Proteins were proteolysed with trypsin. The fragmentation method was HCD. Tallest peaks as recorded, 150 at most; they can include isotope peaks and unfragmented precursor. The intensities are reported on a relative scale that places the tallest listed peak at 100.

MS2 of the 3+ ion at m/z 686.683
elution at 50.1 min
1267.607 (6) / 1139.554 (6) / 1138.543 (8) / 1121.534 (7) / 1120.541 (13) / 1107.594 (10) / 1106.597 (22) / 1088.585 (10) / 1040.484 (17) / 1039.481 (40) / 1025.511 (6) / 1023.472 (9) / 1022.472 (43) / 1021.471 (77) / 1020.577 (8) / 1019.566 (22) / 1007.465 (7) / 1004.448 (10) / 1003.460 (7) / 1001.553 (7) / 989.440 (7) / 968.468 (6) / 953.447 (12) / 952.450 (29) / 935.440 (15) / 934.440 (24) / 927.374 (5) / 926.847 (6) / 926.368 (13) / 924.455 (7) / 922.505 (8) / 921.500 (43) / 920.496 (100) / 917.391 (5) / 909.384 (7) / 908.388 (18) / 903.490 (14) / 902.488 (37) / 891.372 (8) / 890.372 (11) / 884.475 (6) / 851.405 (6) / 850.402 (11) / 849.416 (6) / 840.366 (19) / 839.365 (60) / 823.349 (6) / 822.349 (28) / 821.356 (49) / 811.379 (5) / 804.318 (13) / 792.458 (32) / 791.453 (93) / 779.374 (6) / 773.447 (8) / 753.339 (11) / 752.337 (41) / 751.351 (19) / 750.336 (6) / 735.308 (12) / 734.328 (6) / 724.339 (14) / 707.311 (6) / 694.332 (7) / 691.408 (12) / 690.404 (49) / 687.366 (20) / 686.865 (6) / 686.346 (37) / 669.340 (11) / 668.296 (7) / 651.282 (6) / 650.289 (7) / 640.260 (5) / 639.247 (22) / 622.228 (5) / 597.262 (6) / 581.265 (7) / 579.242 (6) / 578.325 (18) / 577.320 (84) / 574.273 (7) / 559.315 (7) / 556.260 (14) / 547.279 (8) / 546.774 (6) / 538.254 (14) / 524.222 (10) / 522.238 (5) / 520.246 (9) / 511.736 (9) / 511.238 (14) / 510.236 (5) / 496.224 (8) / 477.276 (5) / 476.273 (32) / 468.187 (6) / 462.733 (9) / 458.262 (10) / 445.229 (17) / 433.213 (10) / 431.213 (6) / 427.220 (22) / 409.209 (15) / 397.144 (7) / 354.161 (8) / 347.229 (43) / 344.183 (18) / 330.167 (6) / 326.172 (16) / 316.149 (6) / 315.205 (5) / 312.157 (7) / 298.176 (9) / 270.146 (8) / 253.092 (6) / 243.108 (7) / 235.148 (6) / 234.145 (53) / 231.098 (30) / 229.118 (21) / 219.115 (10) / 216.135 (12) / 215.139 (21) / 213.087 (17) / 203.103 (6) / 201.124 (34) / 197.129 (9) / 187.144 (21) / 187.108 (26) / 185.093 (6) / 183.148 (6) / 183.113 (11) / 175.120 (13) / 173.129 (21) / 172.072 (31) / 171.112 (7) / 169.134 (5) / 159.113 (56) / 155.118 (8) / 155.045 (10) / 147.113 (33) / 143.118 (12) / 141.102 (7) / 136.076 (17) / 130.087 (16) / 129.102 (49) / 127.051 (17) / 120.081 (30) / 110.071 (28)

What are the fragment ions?
| m/z | ion |
|---|---|
| 110.071 | imm. H |
| 129.102 | y1-H2O |
| 130.087 | y1-NH3 |
| 147.113 | y1 |
| 155.045 | b2-NH3 |
| 159.113 | int SV-CO |
| 172.072 | b2 |
| 173.129 | int LS-CO |
| 183.113 | int LS-H2O |
| 187.108 | int SV |
| 187.144 | int TL-CO |
| 197.129 | int TL-H2O |
| 201.124 | int LS |
| 203.103 | int ET-CO |
| 213.087 | int ET-H2O |
| 215.139 | int TL |
| 216.135 | y2-H2O |
| 229.118 | int DL |
| 231.098 | int ET |
| 234.145 | y2 |
| 235.148 | y2 M+1 |
| 243.108 | b3 |
| 253.092 | int HD |
| 312.157 | int VET-H2O |
| 316.149 | int DLS |
| 326.172 | int ETL-H2O |
| 330.167 | int VET |
| 344.183 | int ETL |
| 347.229 | y3 |
| 397.144 | int GSHD |
| 431.213 | int TELS |
| 445.229 | int ETLT |
| 458.262 | y4-H2O |
| 476.273 | y4 |
| 477.276 | y4 M+1 |
| 496.224 | a6 |
| 511.238 | b11-H2O++ |
| 511.736 | b11-H2O++ M+1 |
| 520.246 | b11++ |
| 524.222 | b6 |
| 559.315 | y5-H2O |
| 577.320 | y5 |
| 578.325 | y5 M+1 |
| 622.228 | b7-NH3 |
| 639.247 | b7 |
| 690.404 | y6 |
| 691.408 | y6 M+1 |
| 724.339 | a8 |
| 734.328 | b8-H2O |
| 735.308 | b8-NH3 |
| 752.337 | b8 |
| 753.339 | b8 M+1 |
| 773.447 | y7-H2O |
| 791.453 | y7 |
| 792.458 | y7 M+1 |
| 821.356 | b9-H2O |
| 839.365 | b9 |
| 840.366 | b9 M+1 |
| 902.488 | y8-H2O |
| 903.490 | y8-H2O M+1 |
| 920.496 | y8 |
| 921.500 | y8 M+1 |
| 922.505 | y8 M+2 |
| 924.455 | a10 |
| 934.440 | b10-H2O |
| 935.440 | b10-H2O M+1 |
| 952.450 | b10 |
| 953.447 | b10 M+1 |
| 1001.553 | y9-H2O |
| 1019.566 | y9 |
| 1020.577 | y9 M+1 |
| 1021.471 | b11-H2O |
| 1022.472 | b11-H2O M+1 |
| 1023.472 | b11-H2O M+2 |
| 1039.481 | b11 |
| 1040.484 | b11 M+1 |
| 1088.585 | y10-H2O |
| 1106.597 | y10 |
| 1107.594 | y10 M+1 |
| 1120.541 | b12-H2O |
| 1121.534 | b12-H2O M+1 |
| 1138.543 | b12 |
| 1139.554 | b12 M+1 |

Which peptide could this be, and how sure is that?
GNAGSHDLSLSVETLTELSK
Confidence in the match: 0.99
Alternative assignments: -